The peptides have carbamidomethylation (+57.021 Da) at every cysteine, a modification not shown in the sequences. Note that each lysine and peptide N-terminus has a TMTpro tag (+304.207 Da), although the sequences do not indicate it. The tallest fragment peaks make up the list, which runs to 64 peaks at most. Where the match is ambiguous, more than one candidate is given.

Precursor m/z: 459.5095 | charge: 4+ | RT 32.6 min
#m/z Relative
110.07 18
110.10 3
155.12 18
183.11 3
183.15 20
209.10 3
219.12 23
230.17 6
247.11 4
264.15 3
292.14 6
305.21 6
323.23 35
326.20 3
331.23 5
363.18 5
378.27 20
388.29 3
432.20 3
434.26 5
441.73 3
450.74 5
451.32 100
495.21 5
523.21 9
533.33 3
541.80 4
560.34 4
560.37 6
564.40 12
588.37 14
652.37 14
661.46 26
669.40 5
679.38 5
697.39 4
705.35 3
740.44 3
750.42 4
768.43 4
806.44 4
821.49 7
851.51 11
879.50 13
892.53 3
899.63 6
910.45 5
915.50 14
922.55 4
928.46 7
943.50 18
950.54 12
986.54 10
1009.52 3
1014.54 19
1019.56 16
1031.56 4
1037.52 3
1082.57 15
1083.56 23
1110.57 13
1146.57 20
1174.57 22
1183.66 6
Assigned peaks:
451.32 → y1
564.40 → y2
661.46 → y3
331.23 → y3^2
821.49 → y4
892.53 → y5
1183.66 → y8
652.37 → b3
806.44 → b5
943.50 → b6
1014.54 → b7
1174.57 → b8
588.37 → b3-CH4SO
879.50 → b6-CH4SO
950.54 → b7-CH4SO
1110.57 → b8-CH4SO
915.50 → a6
986.54 → a7
1146.57 → a8
292.14 → internal PGH
363.18 → internal PGHA
523.21 → internal PGHAC
110.07 → imm H
305.21 → whole tag
ID: M[Oxidation]VTPGHACPIK (confident, 99%)
Formula: C68[13C]14H137N17[15N]4O21S2 | Calculated mass: 1834.0090 Da | Backbone bonds with an ion: 7 of 10 | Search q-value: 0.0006 | Species: Rattus norvegicus | Measured neutral mass: 1834.009 Da | Specificity: one end was not made by the enzyme | Residues whose order the peaks leave open: M1-T3, P4-G5

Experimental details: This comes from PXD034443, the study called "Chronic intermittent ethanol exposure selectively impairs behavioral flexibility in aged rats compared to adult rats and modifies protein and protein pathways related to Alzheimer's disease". Sample: Rattus norvegicus. Recorded for this sample: material: hippocampus; time: young adult (8 weeks old at start); tmt mix: ethanol gavage and water gavage rats; fraction: 8. The digest was prepared with trypsin. Analysis was carried out on Q Exactive HF.